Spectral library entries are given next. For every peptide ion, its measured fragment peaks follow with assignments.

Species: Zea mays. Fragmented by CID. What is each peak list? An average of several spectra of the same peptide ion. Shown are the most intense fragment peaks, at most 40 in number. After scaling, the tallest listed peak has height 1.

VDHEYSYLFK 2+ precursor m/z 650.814
[1201.53,0.08] y9
[1088.51,0.09] y8 2nd isotope
[1087.52,0.17] y8 isotope
[1086.51,0.15] y8
[1007.43,0.41] b8
[989.42,0.14] b8-H2O
[979.43,0.15] a8
[949.46,0.65] y7
[944.54,0.22]
[908.36,0.20]
[894.35,0.53] b7
[876.34,0.38] b7-H2O
[866.35,0.11] a7
[848.35,0.10]
[820.41,0.72] y6
[812.44,0.17]
[795.28,0.15]
[793.34,0.19]
[777.27,0.14]
[746.40,0.33]
[731.29,0.53] b6
[713.28,0.28] b6-H2O
[684.38,0.55]
[680.26,0.13]
[657.35,0.29] y5
[644.26,0.30] b5
[642.84,0.28]
[642.35,0.41]
[642.30,0.29] precursor-NH3^2
[641.80,0.26] precursor-H2O^2
[601.27,0.59] y9^2
[592.26,0.15] y9-H2O^2
[543.76,1.00] y8^2
[525.19,0.12]
[481.20,0.49] b4
[352.16,0.43] b3
[294.18,0.42] y2
Match confidence: almost certain

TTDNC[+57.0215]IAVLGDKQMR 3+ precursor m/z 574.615
[1130.65,0.15] y10
[1016.52,0.28]
[946.51,0.14] y8
[847.44,0.40] y7
[811.40,0.24] y14^2 isotope
[810.89,0.14] y14^2
[760.37,1.00] y13^2
[734.36,0.54] y6
[702.86,0.32] y12^2
[645.83,0.27] y11^2
[588.34,0.12]
[587.32,0.14]
[578.32,0.59]
[577.23,0.13]
[572.99,0.41]
[572.65,0.41]
[572.32,0.66]
[568.94,0.51] precursor-NH3^3
[568.61,0.26] precursor-H2O^3
[565.83,0.18] y10^2
[562.31,0.23] y4
[554.59,0.13]
[554.28,0.12]
[540.93,0.21] y14^3
[522.27,0.16]
[515.83,0.13]
[509.28,0.23] y9^2
[508.76,0.27]
[492.82,0.14]
[475.81,0.16]
[424.73,0.15]
[424.22,0.15] y7^2
[412.18,0.16]
[390.11,0.25] internal-DNC[+57.0215]
[362.11,0.19]
[350.22,0.14]
[281.12,0.13]
[240.13,0.13]
[230.07,0.14] internal-DN
[203.10,0.20] b2
Match confidence: almost certain